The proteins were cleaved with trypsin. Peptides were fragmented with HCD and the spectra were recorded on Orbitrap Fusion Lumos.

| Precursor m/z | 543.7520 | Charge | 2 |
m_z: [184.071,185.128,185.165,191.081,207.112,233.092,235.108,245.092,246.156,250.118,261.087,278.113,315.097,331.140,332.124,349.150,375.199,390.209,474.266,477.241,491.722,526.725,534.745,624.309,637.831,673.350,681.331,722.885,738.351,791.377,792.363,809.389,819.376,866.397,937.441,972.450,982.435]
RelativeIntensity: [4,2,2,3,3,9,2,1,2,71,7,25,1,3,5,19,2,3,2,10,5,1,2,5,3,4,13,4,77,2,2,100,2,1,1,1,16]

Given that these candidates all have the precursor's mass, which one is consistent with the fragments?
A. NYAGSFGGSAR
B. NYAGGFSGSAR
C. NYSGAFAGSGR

Option: B; peptide: NYAGGFSGSAR. b and y ions with a match: 8 for A, 10 for B and 3 for C.

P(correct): 0.99
Explained peaks:
ion	m/z
int(YA-CO)	207.112
int(YA)	235.108
y2	246.156
a2	250.118
b2-NH3	261.087
b2	278.113
b3-H2O	331.140
b3-NH3	332.124
b3	349.150
y4	390.209
y5	477.241
p-H2O++	534.745
y6	624.309
y7	681.331
y8	738.351
y9-H2O	791.377
y9-NH3	792.363
y9	809.389
y10	972.450